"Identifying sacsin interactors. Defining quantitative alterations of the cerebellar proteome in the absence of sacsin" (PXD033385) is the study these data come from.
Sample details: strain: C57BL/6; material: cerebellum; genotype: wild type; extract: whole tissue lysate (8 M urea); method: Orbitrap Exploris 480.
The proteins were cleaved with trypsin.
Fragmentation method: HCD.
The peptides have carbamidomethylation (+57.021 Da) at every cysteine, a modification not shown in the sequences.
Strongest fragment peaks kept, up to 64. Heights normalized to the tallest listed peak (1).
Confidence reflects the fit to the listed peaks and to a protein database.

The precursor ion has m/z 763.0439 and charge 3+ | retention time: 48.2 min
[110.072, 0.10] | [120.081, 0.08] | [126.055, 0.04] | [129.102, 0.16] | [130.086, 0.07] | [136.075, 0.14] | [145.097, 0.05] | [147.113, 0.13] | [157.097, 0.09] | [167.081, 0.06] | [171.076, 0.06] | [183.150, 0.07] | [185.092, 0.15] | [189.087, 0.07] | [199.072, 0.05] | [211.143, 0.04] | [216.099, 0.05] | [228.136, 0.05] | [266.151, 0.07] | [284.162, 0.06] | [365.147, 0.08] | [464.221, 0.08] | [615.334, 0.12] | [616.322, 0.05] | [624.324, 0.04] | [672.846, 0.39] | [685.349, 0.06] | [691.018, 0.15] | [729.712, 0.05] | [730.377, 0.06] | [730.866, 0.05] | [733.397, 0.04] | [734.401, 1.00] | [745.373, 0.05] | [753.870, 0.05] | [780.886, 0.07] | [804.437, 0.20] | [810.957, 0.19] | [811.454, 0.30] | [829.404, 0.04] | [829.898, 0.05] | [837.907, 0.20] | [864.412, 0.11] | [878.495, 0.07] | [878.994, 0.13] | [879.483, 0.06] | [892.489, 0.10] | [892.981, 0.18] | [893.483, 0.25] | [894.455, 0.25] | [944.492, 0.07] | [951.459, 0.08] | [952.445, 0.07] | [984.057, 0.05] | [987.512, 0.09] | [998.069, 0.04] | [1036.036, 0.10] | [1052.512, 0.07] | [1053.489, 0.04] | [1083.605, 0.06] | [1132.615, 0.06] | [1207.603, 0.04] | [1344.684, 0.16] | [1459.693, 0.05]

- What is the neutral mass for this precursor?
  Subtract 1.00728 from the m/z and multiply the result by 3: 2286.110 Da.

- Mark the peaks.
  F immonium	120.081
a2	189.087
b2-H2O	199.072
y2-H2O	228.136
PSV-H2O internal	266.151
PSV internal	284.162
y11²⁺	624.324
y12²⁺	672.846
y19³⁺	691.018
y13²⁺	730.377
y14²⁺	780.886
y7	804.437
y15-NH3²⁺	829.404
y15²⁺	837.907
y16²⁺	894.455
y18²⁺	987.512
y19²⁺	1036.036
y10	1132.615
y12	1344.684
y13	1459.693

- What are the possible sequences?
  1. ESPSVLNTDPDAEKPRFASNL, probability 0.99